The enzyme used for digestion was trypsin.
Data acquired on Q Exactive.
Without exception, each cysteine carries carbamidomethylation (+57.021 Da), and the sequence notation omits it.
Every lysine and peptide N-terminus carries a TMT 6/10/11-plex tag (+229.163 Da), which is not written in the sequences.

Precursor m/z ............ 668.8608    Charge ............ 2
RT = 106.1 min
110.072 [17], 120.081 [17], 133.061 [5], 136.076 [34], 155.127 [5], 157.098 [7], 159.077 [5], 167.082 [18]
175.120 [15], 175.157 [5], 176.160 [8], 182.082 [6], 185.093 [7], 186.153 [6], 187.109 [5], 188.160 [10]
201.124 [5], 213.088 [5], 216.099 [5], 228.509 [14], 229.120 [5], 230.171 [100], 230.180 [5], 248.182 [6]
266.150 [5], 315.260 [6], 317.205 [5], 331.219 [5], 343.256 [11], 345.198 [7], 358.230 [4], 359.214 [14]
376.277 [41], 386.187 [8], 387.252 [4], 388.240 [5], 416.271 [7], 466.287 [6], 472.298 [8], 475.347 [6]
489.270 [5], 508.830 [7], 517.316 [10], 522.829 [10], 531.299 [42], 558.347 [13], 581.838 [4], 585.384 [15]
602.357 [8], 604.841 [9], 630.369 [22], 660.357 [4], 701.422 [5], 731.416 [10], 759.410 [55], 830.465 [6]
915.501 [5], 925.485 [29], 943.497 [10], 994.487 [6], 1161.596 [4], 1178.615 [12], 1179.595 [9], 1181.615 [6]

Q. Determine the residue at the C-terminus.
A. That is tyrosine (Y).

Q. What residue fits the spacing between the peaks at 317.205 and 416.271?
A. The observed gap, 99.066, agrees with the residue mass of valine (V), 99.068.

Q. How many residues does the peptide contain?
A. 10 amino acid residues.

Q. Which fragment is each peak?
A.
y1: 182.082
b1: 317.205
b2: 416.271
b3: 531.299
b4: 630.369
b5: 759.410
b7: 943.497
b7-H2O: 925.485
a5: 731.416
a7: 915.501
parent-NH3^2: 660.357
immonium Y: 136.076
whole tag: 230.171

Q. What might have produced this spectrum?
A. SVDVEPSVLY (99%)

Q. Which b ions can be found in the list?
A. b1, b2, b3, b4, b5 and b7.

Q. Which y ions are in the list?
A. y1.